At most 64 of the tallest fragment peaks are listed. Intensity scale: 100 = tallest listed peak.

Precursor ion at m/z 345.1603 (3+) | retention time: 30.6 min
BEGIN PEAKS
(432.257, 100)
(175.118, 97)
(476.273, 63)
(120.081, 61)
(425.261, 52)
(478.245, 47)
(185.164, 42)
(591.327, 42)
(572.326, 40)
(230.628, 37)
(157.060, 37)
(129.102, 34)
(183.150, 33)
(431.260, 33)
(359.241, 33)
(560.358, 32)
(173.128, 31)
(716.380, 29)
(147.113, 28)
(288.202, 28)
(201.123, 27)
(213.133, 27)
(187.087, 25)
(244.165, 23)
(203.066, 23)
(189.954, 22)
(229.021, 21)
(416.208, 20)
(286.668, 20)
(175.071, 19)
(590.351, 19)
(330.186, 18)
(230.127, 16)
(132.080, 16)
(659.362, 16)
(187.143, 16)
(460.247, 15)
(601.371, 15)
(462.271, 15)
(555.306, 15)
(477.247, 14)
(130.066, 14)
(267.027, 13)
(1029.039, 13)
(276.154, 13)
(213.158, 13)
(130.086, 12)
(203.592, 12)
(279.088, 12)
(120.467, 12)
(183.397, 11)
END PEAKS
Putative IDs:
1) SDDGSFHIR (99%)
Formula: C43H64N14O16 | Theoretical neutral mass: 1032.4625 Da | Share of listed intensity explained: 33% | Source protein: Bridge-like lipid transfer protein family member 3B (BLTP3B, A0JNW5) | Location: 1352-1360 | Organism: Homo sapiens | Observed mass: 1032.459 Da | Order not fixed by the main ion series: S1-D2
Explained peaks:
BEGIN PEAKS
(432.257, 100) none
(175.118, 97) y1
(476.273, 63) none
(120.081, 61) F immonium
(425.261, 52) y3
(478.245, 47) none
(185.164, 42) none
(591.327, 42) none
(572.326, 40) y4
(230.628, 37) none
(157.060, 37) none
(129.102, 34) none
(183.150, 33) none
(431.260, 33) none
(359.241, 33) none
(560.358, 32) none
(173.128, 31) none
(716.380, 29) y6
(147.113, 28) none
(288.202, 28) y2
(201.123, 27) none
(213.133, 27) y3++
(187.087, 25) none
(244.165, 23) none
(203.066, 23) b2
(189.954, 22) none
(229.021, 21) none
(416.208, 20) y7++
(286.668, 20) y4++
(175.071, 19) a2
(590.351, 19) none
(330.186, 18) y5++
(230.127, 16) none
(132.080, 16) none
(659.362, 16) y5
(187.143, 16) none
(460.247, 15) none
(601.371, 15) none
(462.271, 15) none
(555.306, 15) y4-NH3
(477.247, 14) none
(130.066, 14) none
(267.027, 13) none
(1029.039, 13) none
(276.154, 13) none
(213.158, 13) none
(130.086, 12) none
(203.592, 12) none
(279.088, 12) none
(120.467, 12) none
(183.397, 11) none
END PEAKS

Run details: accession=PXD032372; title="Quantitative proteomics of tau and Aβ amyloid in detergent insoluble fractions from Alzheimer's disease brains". The sample originates from Homo sapiens. Experimental condition: material: frontal cortex; clinical group: Alzheimer's disease. Peptides were generated by digestion with trypsin. Spectra from Orbitrap Eclipse, fragmentation method HCD.